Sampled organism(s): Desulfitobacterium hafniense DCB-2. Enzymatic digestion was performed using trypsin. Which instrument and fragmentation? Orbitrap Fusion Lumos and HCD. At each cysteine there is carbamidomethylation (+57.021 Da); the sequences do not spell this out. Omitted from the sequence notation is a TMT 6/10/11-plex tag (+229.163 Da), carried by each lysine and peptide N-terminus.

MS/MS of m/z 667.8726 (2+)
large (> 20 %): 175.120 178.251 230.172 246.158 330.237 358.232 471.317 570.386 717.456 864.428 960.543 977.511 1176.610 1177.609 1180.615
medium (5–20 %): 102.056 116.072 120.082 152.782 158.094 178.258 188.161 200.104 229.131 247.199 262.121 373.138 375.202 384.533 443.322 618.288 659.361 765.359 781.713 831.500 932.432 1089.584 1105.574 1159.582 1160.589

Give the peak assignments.
175.120 -> y1, 246.158 -> y2, 375.202 -> y3, 618.288 -> y5, 765.359 -> y6, 864.428 -> y7, 977.511 -> y8, 358.232 -> b1, 471.317 -> b2, 570.386 -> b3, 717.456 -> b4, 831.500 -> b5, 960.543 -> b6, 1089.584 -> b7, 158.094 -> y1-NH3, 229.131 -> y2-NH3, 330.237 -> a1, 443.322 -> a2, 659.361 -> precursor-NH3++, 262.121 -> internal FN, 373.138 -> internal NEE, 102.056 -> immonium E, 120.082 -> immonium F, 230.172 -> intact tag

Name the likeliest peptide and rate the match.
QIVFNEEAR
Match confidence: 0.99